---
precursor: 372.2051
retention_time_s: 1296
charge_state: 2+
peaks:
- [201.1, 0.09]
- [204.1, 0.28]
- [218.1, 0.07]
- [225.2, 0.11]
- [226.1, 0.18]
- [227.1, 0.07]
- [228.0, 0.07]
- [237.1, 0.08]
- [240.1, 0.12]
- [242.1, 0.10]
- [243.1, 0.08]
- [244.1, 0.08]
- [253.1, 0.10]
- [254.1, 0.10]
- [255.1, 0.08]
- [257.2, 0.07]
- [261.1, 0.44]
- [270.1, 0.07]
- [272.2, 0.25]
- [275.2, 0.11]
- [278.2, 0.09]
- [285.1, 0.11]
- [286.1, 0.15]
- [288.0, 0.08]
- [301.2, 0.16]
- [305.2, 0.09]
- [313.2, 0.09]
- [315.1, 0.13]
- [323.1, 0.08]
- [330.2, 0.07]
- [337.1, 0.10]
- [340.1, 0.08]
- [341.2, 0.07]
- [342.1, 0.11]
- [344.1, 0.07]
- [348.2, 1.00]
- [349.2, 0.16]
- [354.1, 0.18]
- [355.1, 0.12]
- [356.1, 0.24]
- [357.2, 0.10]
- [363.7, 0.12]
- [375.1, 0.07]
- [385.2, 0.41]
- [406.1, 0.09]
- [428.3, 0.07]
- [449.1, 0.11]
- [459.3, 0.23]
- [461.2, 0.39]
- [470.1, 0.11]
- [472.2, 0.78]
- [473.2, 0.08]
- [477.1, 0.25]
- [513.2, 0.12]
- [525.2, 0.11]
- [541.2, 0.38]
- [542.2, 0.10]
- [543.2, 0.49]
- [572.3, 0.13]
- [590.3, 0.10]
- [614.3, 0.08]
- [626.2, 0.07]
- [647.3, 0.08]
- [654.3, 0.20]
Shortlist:
* EAASLRP, secure, 99%
Chemical formula: C31H54N10O11
Calculated mass: 742.3974 Da
Mass error: -2.3 ppm
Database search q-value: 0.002
From protein: Glucosamine-6-phosphate deaminase 1 (nagB, O35000)
Position in protein: 236-242
Order not shown by the fragments: A3-S4, L5-P7
Interpreted peaks:
  385.2 y3
  543.2 y5
  614.3 y6
  201.1 b2
  272.2 y2 or b3
  472.2 y4 or b5

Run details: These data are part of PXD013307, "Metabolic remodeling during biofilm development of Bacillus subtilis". Organism of origin: Bacillus subtilis subsp. subtilis NCIB 3610 = ATCC 6051 = DSM 10. Experimental condition: strain: NCIB 3610; material: pellicle biofilm cells; time: 28 h. Enzyme used for proteolysis: trypsin. Fragmentation method: HCD. Fragment m/z values are accurate only to about 0.5.